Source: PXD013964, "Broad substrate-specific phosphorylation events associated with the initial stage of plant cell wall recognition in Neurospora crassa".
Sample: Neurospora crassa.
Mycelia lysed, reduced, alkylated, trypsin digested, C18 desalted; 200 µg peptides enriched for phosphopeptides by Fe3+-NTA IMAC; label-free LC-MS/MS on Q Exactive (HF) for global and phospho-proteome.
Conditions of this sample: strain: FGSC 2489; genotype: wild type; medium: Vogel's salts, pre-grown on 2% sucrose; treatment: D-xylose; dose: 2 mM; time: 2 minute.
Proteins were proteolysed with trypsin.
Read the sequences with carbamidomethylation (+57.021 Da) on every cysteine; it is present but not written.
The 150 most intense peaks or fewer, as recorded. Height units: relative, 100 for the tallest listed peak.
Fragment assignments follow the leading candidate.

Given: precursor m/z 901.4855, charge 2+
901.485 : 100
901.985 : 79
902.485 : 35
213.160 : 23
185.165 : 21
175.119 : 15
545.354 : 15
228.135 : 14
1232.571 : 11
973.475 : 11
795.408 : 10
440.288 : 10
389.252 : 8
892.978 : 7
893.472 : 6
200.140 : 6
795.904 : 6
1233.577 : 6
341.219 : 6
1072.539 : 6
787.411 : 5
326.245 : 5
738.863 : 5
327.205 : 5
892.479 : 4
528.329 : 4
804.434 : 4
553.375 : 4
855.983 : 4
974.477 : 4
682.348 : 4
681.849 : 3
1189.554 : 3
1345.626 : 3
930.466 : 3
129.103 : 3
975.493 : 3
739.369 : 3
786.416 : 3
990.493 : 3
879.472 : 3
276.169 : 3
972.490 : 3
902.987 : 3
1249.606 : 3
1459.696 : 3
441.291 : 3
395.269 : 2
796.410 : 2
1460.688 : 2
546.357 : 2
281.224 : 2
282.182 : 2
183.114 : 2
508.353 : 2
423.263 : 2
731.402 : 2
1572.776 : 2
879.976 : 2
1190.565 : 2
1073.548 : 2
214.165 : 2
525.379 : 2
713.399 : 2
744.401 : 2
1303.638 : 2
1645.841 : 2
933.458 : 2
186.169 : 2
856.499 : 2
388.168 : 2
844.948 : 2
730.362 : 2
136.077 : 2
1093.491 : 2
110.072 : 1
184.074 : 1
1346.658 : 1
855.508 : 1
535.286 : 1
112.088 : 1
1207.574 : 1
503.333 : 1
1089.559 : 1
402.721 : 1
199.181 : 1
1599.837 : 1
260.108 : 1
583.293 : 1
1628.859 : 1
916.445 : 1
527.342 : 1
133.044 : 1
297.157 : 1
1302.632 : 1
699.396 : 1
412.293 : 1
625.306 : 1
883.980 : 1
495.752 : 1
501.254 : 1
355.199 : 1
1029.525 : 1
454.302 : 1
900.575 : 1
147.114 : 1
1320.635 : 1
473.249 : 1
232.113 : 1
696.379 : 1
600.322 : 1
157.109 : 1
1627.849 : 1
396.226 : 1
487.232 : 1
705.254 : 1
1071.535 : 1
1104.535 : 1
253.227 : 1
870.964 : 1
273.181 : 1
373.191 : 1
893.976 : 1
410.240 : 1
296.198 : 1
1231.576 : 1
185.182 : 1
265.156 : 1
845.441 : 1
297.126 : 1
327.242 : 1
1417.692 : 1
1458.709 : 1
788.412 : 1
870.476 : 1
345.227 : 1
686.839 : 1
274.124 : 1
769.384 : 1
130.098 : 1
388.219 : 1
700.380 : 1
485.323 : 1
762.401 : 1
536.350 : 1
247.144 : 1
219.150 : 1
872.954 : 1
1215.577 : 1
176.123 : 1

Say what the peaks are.
  175.119 y1 +R
  276.169 y2 +T
  389.252 y3 +L
  545.354 y4 +R
  804.434 y7 +SGD
  933.458 y8 +E
  990.493 y9 +G
  495.752 y9++
  1089.559 y10 +V
  1249.606 y11 +C
  625.306 y11++
  681.849 y12++ +I
  738.863 y13++ +N
  795.408 y14++ +L
  844.948 y15++ +V
  213.160 b2 +LV
  326.245 b3 +L
  440.288 b4 +N
  553.375 b5 +I
  713.399 b6 +C
  1627.849 b15
  157.109 y1-H2O
  527.342 y4-H2O
  528.329 y4-NH3
  699.396 y6-H2O
  700.380 y6-NH3
  786.416 y7-H2O
  787.411 y7-NH3
  916.445 y8-NH3
  972.490 y9-H2O
  973.475 y9-NH3
  487.232 y9-NH3++
  1071.535 y10-H2O
  1072.539 y10-NH3
  1231.576 y11-H2O
  1232.571 y11-NH3
  1345.626 y12-NH3
  1458.709 y13-H2O
  1459.696 y13-NH3
  730.362 y13-NH3++
  1572.776 y14-NH3
  423.263 b4-NH3
  536.350 b5-NH3
  696.379 b6-NH3
  185.165 a2
  412.293 a4
  525.379 a5
  892.479 p-H2O++
  892.978 p-NH3++
  901.485 p++
  200.140 LN-CO internal
  228.135 LN internal
  232.113 CV-CO internal
  260.108 CV internal
  274.124 IC internal
  327.205 VLN internal
  341.219 LNI internal
  373.191 ICV internal
  388.168 NIC internal
  501.254 LNIC internal
  112.088 Imm-R-NH3
  133.044 Imm-C(cam)
  176.123 y1 13C
  186.169 a2 13C
  214.165 b2 13C
  441.291 b4 13C
  546.357 y4 13C
  682.348 y12++ 13C
  739.369 y13++ 13C
  788.412 y7-NH3 13C
  795.904 y14++ 13C
  796.410 y14++ 13C2
  893.472 p-NH3++ 13C
  893.976 p-NH3++ 13C2
  901.985 p++ 13C
  902.485 p++ 13C2
  902.987 p++ 13C3
  974.477 y9-NH3 13C
  1073.548 y10-NH3 13C
  1233.577 y11-NH3 13C
  1460.688 y13-NH3 13C
  1628.859 b15 13C

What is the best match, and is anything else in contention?
LVLNICVGESGDRLTR
Probability: 99%

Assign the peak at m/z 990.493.
Identity of m/z 990.493: y9 - the last 9 residues (GESGDRLTR), charge 1+.

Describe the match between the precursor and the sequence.
With a calculated m/z of 901.4831, the error comes to +2.7 ppm.